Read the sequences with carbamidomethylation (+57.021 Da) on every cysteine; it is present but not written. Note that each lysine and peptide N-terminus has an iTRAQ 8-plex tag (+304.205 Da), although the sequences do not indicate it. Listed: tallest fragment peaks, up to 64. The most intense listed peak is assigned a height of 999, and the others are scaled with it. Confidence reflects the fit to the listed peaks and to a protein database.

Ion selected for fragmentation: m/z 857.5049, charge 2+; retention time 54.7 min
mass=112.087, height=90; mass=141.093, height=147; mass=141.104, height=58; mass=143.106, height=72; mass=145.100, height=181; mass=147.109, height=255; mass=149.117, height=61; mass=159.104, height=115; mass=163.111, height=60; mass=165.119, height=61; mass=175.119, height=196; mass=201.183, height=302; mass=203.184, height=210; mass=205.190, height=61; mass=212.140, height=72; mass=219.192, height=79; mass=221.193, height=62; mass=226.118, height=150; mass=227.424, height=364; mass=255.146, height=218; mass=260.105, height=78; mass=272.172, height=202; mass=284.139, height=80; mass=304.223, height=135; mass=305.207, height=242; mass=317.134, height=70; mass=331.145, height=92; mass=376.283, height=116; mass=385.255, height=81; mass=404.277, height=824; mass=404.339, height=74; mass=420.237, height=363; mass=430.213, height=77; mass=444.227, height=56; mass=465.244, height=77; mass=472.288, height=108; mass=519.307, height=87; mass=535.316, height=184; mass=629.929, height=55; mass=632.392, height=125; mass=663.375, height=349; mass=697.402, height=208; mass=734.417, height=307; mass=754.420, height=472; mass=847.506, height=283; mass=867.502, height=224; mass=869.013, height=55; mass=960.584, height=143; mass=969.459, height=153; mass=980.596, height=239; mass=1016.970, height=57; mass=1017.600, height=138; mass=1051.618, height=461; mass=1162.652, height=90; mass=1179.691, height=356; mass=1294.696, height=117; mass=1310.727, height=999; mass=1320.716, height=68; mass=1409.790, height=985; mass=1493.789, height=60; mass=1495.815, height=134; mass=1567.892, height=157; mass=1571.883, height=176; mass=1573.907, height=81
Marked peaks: imm(R-NH3) at 112.087; y1 at 175.119; int(PQ) at 226.118; y2-NH3 at 255.146; int(MQ) at 260.105; y2 at 272.172; int(MQA) at 331.145; a1 at 376.283; y3 at 385.255; b1 at 404.277; int(MQAL) at 444.227; y4 at 472.288; b2 at 535.316; b3 at 663.375; y6 at 697.402; b4 at 734.417; y7 at 754.420; b5 at 847.506; y8 at 867.502; b6 at 960.584; y9 at 980.596; b7 at 1017.600; y10 at 1051.618; y11-NH3 at 1162.652; y11 at 1179.691; y12 at 1310.727
Top candidate: VMQALLGPQSLPR
Confidence: almost certain, 99%
Modified residues: only the fixed ones | Cleavages seen: 11 of 12 | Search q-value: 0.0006 | Precursor neutral mass: 1712.995 Da

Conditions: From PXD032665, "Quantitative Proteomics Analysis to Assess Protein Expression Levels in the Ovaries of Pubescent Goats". The sample analysed here came from Capra hircus. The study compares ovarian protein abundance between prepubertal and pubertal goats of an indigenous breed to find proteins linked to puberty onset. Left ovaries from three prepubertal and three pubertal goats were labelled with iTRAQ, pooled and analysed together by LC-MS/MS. The sample: strain: Anhui white goat; material: ovary; itraq mix: prepubertal and pubertal ovaries. Enzyme: trypsin. MS used: Q Exactive HF.